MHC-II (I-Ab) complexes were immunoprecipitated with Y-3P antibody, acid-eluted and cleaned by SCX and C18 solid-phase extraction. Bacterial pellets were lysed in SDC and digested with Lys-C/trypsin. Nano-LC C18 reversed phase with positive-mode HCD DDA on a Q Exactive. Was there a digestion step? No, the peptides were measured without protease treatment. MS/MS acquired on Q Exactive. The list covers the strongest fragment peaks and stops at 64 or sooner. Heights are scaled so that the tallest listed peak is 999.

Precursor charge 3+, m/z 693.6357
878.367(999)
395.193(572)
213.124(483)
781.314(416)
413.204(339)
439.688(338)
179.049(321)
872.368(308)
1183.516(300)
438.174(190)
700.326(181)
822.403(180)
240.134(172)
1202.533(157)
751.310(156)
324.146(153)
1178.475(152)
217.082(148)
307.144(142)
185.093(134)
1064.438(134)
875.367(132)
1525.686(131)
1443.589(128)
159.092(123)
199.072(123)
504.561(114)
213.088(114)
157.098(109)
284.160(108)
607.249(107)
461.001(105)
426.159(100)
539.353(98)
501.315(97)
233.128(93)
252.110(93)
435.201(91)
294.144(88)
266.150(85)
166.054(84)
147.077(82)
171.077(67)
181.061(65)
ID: ESITFWHNGEPSSGNEKC(+57.02)
Probability correct: 0.99
Other possibilities: none
Formula: C88H127N25O32S | Precursor error: +2.5 ppm | Explained intensity: 57% | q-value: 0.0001 | Measured neutral mass: 2077.885 Da | Order not shown by the fragments: E1-S2, T4-F5, W6-H7, G9-E10, G14-E16
Peak labels: 179.049: y1 +C(+57.02), 307.144: y2 +K, 607.249: y5 +GNE, 781.314: y7 +SS, 878.367: y8 +P, 439.688: y8++, 1064.438: y10 +GE, 1178.475: y11 +N, 751.310: y13++ +WH, 875.367: y15++ +TF, 217.082: b2 +ES, 199.072: b2-H2O, 413.204: b4-H2O, 1183.516: b10-H2O, 157.098: internal PS-CO, 185.093: internal PS, 252.110: internal HN, 324.146: internal WH, 435.201: internal TFW, 438.174: internal HNGE, 159.092: imm W